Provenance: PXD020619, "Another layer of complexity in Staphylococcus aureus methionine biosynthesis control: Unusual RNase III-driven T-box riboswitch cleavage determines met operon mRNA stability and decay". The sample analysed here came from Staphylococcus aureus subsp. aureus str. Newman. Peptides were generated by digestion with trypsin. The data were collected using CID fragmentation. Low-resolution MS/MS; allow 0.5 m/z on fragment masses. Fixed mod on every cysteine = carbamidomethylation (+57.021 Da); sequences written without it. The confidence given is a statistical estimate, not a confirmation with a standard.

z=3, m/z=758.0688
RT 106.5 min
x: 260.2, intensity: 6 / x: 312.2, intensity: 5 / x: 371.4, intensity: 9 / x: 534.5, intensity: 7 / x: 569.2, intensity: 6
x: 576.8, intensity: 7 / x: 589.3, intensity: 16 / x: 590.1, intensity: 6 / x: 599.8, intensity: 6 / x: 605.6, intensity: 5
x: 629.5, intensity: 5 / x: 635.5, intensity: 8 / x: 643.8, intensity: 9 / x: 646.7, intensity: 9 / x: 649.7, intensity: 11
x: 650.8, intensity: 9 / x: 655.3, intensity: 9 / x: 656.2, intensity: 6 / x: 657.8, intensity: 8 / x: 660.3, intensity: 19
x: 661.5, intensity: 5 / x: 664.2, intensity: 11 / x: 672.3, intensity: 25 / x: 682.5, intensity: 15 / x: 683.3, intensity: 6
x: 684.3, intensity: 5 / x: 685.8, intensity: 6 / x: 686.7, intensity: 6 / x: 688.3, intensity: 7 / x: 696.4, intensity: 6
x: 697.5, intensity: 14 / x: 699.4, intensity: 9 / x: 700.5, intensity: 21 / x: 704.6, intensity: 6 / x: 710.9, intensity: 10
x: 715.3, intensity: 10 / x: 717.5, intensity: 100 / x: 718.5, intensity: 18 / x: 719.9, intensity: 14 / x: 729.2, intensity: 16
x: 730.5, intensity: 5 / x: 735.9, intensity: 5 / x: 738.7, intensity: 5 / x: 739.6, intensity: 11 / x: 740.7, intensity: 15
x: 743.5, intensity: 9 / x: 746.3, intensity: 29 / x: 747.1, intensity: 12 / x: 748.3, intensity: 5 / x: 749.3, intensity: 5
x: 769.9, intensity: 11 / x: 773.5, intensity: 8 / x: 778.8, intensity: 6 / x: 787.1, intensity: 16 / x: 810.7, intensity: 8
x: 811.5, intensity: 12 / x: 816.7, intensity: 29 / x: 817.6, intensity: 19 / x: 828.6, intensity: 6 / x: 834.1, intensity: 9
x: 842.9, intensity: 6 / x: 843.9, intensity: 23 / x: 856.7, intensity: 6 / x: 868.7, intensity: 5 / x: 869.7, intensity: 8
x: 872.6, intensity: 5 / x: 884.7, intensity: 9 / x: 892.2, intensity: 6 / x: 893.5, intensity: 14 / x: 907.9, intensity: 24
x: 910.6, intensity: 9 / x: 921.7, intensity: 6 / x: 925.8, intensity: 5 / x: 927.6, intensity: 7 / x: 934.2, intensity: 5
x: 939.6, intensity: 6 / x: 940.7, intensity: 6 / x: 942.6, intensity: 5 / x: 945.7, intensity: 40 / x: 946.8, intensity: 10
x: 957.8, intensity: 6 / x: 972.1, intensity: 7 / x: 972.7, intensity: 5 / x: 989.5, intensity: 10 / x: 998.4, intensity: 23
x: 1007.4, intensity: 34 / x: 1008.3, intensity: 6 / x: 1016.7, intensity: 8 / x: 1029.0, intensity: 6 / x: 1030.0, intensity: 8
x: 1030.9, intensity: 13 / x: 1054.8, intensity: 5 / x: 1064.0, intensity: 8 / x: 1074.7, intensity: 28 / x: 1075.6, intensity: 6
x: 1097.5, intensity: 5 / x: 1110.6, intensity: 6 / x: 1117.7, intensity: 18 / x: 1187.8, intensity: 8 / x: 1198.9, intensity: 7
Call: EEAEKLKEQLEEVGATVEIK (confidence 0.50); else EEAEKLKEQLEEVGATVELK (confidence 0.50)
Peak assignments (first sequence): y7 717.5, y9 945.7, b18(2+) or y18(2+) 1007.4, y8 816.7, y10 1074.7, y16(2+) 907.9, y15(2+) 843.9, b6 700.5, y6 660.3, y8 iso1 817.6, y7 iso1 718.5, y14(2+) 787.1, b12(2+) 729.2, y5 589.3, b6-18 682.5, b7-17 811.5, y9 iso1 946.8, y19(3+) 715.3, y3-18 371.4, y11 1187.8, y17(2+) 972.1, y9-18 927.6, b10 1198.9, y10 iso1 1075.6, b7 828.6, y2 260.2, b8-18 939.6, b17(2+) 942.6, b3-18 312.2